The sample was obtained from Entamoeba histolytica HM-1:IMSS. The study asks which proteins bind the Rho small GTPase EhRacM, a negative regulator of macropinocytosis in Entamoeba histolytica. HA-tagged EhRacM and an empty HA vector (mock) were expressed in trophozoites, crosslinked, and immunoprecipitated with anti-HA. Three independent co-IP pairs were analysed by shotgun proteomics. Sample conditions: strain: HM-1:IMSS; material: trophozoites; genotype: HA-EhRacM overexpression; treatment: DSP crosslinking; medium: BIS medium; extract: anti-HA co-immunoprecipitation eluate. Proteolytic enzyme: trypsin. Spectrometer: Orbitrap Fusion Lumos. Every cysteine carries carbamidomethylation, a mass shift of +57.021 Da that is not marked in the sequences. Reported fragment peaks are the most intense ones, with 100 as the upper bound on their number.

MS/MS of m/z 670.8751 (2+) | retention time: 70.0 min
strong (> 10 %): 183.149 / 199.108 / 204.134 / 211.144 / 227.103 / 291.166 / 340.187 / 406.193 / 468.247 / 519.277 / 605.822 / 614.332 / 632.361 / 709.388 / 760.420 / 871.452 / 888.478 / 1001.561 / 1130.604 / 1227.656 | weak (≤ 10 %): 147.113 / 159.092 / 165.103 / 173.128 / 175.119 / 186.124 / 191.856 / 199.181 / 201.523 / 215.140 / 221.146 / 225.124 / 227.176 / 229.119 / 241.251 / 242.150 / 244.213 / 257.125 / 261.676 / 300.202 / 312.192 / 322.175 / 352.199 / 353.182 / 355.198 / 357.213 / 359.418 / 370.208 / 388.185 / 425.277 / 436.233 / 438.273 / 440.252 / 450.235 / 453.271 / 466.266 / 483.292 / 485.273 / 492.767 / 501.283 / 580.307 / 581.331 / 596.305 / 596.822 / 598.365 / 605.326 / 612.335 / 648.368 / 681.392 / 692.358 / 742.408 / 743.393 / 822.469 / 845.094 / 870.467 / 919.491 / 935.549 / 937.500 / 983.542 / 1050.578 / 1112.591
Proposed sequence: IPEIQQLIDSGK [0.99]
Mods: none
Theoretical neutral mass: 1339.7347 Da
Bond coverage: 11 of 11
From protein: Radical SAM domain protein (EHI_068170, C4LU10)
Location: 346-357
Taxon: Entamoeba histolytica
Fragment ions:
147.113  y1
183.149  a2
186.124  y2-18
199.108  int PE-28
199.181  int LI-28
204.134  y2
211.144  b2
227.103  int PE
227.176  int LI
229.119  int ID
242.150  int IQ
257.125  int QQ
291.166  y3
312.192  a3
322.175  b3-18
340.187  b3
370.208  int IQQ
388.185  y4-18
406.193  y4
425.277  a4
436.233  y8-17^2+
453.271  b4
468.247  int PEIQ
483.292  int IQQL
492.767  y9-17^2+
501.283  y9^2+
519.277  y5
581.331  b5
596.305  int PEIQQ
605.326  y11-18^2+
605.822  y11-17^2+
614.332  y11^2+
632.361  y6
681.392  a6
692.358  b6-17
709.388  b6
742.408  y7-18
743.393  y7-17
760.420  y7
822.469  b7
870.467  y8-18
871.452  y8-17
888.478  y8
935.549  b8
983.542  y9-18
1001.561  y9
1050.578  b9
1112.591  y10-18
1130.604  y10
1227.656  y11